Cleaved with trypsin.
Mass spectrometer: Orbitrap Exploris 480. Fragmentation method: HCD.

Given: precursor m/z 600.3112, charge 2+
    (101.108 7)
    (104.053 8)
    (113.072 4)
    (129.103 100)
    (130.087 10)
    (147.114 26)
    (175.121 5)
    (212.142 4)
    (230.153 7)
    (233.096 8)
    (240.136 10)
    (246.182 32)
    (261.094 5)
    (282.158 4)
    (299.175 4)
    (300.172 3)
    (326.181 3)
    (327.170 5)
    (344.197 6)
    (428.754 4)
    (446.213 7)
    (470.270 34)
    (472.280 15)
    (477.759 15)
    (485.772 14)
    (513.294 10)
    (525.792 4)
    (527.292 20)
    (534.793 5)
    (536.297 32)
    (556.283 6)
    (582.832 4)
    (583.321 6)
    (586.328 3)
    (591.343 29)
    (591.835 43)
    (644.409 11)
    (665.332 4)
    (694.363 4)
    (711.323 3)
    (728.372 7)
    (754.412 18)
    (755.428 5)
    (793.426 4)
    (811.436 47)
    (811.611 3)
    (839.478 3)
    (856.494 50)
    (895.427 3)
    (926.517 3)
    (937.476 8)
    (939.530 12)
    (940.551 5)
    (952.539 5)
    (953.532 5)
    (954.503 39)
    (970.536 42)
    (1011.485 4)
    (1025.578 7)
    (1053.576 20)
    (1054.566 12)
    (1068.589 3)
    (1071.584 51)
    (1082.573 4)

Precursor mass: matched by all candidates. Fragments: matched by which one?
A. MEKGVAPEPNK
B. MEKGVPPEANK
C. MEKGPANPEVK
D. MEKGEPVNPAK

C, peptide MEKGPANPEVK.

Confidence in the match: 99%
Ions assigned:
129.10,y1-H2O
811.44,y8
470.27,y9(2+)
246.18,y2
147.11,y1
754.41,y7
472.28,y4
939.53,y9
130.09,y1-NH3
233.10,a2
104.05,M immonium
101.11,K immonium
446.21,b4
261.09,b2
534.79,y10(2+)
793.43,y8-H2O
525.79,y10-H2O(2+)
1068.59,y10
586.33,y5
711.32,b7-NH3